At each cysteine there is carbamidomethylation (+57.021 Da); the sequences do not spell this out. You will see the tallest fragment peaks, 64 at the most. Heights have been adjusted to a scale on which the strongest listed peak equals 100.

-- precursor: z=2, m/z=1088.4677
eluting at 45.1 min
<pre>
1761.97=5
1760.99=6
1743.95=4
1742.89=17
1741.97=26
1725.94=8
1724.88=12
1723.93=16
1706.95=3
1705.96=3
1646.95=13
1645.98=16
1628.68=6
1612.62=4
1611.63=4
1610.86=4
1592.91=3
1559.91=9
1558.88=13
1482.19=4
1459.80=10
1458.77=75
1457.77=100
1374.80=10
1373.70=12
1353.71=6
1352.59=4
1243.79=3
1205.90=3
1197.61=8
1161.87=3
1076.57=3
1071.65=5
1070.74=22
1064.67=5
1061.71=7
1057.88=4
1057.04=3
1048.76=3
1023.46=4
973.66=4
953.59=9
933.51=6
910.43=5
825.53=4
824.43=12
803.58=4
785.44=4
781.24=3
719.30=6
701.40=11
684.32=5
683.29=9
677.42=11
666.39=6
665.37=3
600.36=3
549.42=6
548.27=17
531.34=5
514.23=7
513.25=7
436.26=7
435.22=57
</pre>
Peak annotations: 435.22 y3 +PYR; 548.27 y4 +I; 677.42 y5 +E; 824.43 y6 +F; 953.59 y7 +E; 1197.61 y9 +DE; 1457.77 y11 +PY; 1558.88 y12 +T; 1645.98 y13 +S; 1760.99 y14 +D; 719.30 b7; 1352.59 b12; 1628.68 b14 +FE; 1741.97 b15 +I; 1064.67 y8-H2O; 513.25 b5-H2O; 600.36 b6-H2O; 701.40 b7-H2O; 1076.57 b10-H2O; 1610.86 b14-H2O; 1723.93 b15-H2O; 436.26 y3 M+1; 549.42 y4 M+1; 825.53 y6 M+1; 1458.77 y11 M+1; 1559.91 y12 M+1; 1646.95 y13 M+1; 1724.88 b15-H2O M+1; 1742.89 b15 M+1; 1761.97 y14 M+1
Proposed peptide: QDTADSTPYDEEFEIPYR, probability 0.99
Formula: C95H134N22O37
Explained intensity: 72%
Cleavages seen: 10 of 17
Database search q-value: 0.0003
Organism: Bacillus subtilis
Measured neutral mass: 2174.921 Da

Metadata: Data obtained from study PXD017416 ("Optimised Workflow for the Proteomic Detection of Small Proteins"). Organism of origin: Bacillus subtilis subsp. subtilis str. 168. The sample: strain: 168 trp+; material: cells (intracellular proteins); extract: Arg-C digest; method: LTQ Orbitrap Elite, CID. The experiment used CID for fragmentation. The fragment scans are low resolution (about ±0.5 m/z).